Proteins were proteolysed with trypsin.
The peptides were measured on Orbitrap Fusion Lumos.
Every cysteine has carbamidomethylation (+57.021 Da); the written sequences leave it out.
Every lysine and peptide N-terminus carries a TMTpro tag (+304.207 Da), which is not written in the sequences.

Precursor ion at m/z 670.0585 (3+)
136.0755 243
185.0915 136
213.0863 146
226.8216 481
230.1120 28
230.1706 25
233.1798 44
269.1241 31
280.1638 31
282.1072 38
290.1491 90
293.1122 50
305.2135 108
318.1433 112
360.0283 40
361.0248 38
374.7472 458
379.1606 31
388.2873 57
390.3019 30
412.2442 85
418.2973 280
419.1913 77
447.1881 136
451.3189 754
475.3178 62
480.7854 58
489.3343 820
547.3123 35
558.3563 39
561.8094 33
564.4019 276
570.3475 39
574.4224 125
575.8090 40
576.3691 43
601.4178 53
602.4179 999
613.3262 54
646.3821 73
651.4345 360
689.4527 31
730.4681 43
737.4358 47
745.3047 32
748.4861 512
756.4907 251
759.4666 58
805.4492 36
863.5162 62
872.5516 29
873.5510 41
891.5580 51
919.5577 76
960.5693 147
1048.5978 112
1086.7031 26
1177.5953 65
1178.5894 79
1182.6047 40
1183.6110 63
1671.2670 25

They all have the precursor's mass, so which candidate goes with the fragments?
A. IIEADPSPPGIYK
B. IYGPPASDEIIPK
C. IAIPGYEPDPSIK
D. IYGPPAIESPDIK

C - IAIPGYEPDPSIK.

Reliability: 99%
Explained peaks:
- b3, 602.4179
- b2, 489.3343
- y1, 451.3189
- y4, 748.4861
- y4++, 374.7472
- y3, 651.4345
- b1, 418.2973
- y2, 564.4019
- b5, 756.4907
- imm. Y, 136.0755
- y6, 960.5693
- int PD, 213.0863
- int PS, 185.0915
- int PGYE, 447.1881
- a3, 574.4224
- int PGY, 318.1433
- b7, 1048.5978
- whole tag, 305.2135
- b6, 919.5577
- y5, 863.5162
- y6++, 480.7854
- a6, 891.5580
- int YE, 293.1122
- a1, 390.3019